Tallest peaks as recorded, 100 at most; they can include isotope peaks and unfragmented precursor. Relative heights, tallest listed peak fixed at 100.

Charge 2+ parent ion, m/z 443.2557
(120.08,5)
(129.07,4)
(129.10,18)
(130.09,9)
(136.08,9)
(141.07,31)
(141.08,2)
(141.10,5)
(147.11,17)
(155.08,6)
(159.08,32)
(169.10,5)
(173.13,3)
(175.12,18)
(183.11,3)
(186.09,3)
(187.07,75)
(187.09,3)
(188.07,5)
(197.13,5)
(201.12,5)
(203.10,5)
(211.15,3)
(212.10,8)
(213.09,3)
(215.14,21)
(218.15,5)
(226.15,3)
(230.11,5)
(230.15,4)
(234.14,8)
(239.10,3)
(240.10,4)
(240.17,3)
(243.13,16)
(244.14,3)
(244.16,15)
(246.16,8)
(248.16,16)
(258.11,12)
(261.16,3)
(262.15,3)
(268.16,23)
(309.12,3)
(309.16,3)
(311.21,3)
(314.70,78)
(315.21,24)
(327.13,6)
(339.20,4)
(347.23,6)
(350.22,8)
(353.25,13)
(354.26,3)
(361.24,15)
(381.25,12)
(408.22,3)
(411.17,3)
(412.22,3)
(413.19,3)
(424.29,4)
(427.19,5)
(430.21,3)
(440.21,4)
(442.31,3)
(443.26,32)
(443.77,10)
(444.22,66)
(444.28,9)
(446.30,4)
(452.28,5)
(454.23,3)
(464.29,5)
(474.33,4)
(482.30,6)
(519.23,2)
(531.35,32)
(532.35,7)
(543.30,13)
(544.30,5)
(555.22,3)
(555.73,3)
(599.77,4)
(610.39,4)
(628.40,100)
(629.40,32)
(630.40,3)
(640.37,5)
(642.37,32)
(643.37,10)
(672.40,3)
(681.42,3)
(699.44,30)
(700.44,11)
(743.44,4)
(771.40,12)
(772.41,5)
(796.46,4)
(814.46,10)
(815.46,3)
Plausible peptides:
1. ADAPGLITK [secure, 99%]
Modified residues: none
Formula: C39H68N10O13
Theoretical neutral mass: 884.4967 Da
Mass error: +0.1 ppm
Backbone bonds with an ion: 8 of 8
Matched peaks: 147.11 y1, 248.16 y2, 361.24 y3, 474.33 y4, 531.35 y5, 628.40 y6, 314.70 y6 2+, 699.44 y7, 350.22 y7 2+, 814.46 y8, 187.07 b2, 258.11 b3, 129.10 y1-H2O, 130.09 y1-NH3, 230.15 y2-H2O, 610.39 y6-H2O, 681.42 y7-H2O, 796.46 y8-H2O, 240.10 b3-H2O, 159.08 a2, 230.11 a3, 141.10 internal AP-CO, 155.08 internal PG, 169.10 internal AP, 197.13 internal IT-H2O, 215.14 internal IT, 268.16 internal PGL, 339.20 internal APGL, 381.25 internal PGLI, 482.30 internal PGLIT, 188.07 b2 isotope, 315.21 y6 2+ isotope, 532.35 y5 isotope, 629.40 y6 isotope, 700.44 y7 isotope, 815.46 y8 isotope

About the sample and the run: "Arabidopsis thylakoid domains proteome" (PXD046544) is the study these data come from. The sample was sourced from Arabidopsis thaliana. Sample details: strain: Col-0; genotype: wild type; material: thylakoid stroma lamellae fraction. The digesting enzyme was trypsin. Instrument: Q Exactive; fragmentation: HCD.